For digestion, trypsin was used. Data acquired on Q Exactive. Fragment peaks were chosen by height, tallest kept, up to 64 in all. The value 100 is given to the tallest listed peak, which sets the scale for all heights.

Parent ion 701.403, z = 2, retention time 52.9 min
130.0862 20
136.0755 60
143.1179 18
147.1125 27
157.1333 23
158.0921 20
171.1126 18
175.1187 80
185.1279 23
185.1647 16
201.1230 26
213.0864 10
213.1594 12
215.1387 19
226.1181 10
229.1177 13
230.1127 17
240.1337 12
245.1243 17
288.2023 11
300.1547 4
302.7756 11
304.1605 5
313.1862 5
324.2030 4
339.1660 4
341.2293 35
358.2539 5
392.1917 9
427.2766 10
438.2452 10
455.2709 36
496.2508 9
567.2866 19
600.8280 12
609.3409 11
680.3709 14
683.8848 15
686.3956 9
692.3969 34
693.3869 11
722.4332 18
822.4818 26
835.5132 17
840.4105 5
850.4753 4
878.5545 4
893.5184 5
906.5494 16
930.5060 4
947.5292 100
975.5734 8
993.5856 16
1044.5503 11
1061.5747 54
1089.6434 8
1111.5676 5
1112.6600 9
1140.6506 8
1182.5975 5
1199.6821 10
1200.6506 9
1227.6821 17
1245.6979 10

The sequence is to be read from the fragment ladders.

The precursor, m/z 701.403 with charge state 2+, has neutral mass 1400.791 Da.

y ladder from the C-terminus, baseline water + proton = 19.018:
y1 175.1187: +156.1009 = R
y? 496.2508: +321.1321 = an open gap
y? 567.2866: +71.0358 = A
y? 680.3709: +113.0843 = L/I
y? 850.4753: +170.1044 = a mass that would fit A + V, or G + L/I
y? 947.5292: +97.0539 = P
y? 1061.5747: +114.0455 = N
From the last y ion up to MH+: 340.22 = an open gap

b ladder (N-terminus first), start = proton (1.007):
b2 185.1279: +184.1206 = a mass that would fit A + L/I
b3 341.2293: +156.1014 = R
b4 455.2709: +114.0416 = N
b6 609.3409: +154.0700 = a mass that would fit G + P
b7 722.4332: +113.0923 = L/I
b8 835.5132: +113.0800 = L/I
b9 906.5494: +71.0362 = A
b10 993.5856: +87.0362 = S
b11 1140.6506: +147.0650 = F
b12 1227.6821: +87.0315 = S
Spacing between the final b ion and MH+ minus water: 156.11 = R

The complement of y 850.4753 lies 57.01 from b 609.3409: G

Combined: <gap 184.1206>RNPGLLASFSR. These steps give only the mass of each gap. Mass does not tell L from I, so L stands for either.

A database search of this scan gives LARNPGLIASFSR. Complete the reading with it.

184.1206: LA, 184.121 by calculation
The peptide's calculated mass is 1400.789 Da.

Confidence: very high, 99%
Identified fragments: 143.1179 = int(GL-CO) | 157.1333 = a2 | 158.0921 = y1-NH3 | 171.1126 = int(GL) | 175.1187 = y1 | 185.1279 = b2 | 245.1243 = y2-NH3 | 324.2030 = b3-NH3 | 341.2293 = b3 | 392.1917 = y3-NH3 | 427.2766 = a4 | 438.2452 = b4-NH3 | 455.2709 = b4 | 496.2508 = y4 | 567.2866 = y5 | 600.8280 = y11-NH3(2+) | 609.3409 = b6 | 680.3709 = y6 | 692.3969 = p-H2O(2+) | 722.4332 = b7 | 835.5132 = b8 | 850.4753 = y8 | 878.5545 = a9 | 906.5494 = b9 | 930.5060 = y9-NH3 | 947.5292 = y9 | 975.5734 = b10-H2O | 993.5856 = b10 | 1044.5503 = y10-NH3 | 1061.5747 = y10 | 1112.6600 = a11 | 1140.6506 = b11 | 1199.6821 = a12 | 1200.6506 = y11-NH3 | 1227.6821 = b12